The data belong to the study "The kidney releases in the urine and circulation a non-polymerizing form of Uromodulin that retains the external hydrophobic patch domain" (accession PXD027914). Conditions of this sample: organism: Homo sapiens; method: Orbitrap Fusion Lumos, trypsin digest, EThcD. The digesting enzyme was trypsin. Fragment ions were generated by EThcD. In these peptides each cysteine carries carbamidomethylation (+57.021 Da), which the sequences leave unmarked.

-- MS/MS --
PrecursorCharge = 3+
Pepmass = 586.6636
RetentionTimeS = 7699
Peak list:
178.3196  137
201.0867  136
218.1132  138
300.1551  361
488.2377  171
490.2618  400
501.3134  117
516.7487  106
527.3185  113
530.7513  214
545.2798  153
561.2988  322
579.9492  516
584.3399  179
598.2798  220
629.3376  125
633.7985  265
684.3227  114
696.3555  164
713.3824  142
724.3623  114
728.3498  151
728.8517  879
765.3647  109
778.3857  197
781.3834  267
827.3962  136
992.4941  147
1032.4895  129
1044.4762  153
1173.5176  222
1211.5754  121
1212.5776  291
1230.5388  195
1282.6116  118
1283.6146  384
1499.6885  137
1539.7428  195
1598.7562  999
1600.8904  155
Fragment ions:
1600.89	c18
218.11	c2
201.09	b2
629.34	y14-NH3++
501.31	y5
Suggested sequence: AEGILGGSSTGTLLAAALR, low
Observed mass: 1756.969 Da
Likely interfering peptide: AEVPLGEMFGYATDVR, 3+, precursor 585.62. Ions: b3 300.16, y4 490.26, y5 561.30, b7 696.36, y6 724.36, y7 781.38, b8 827.40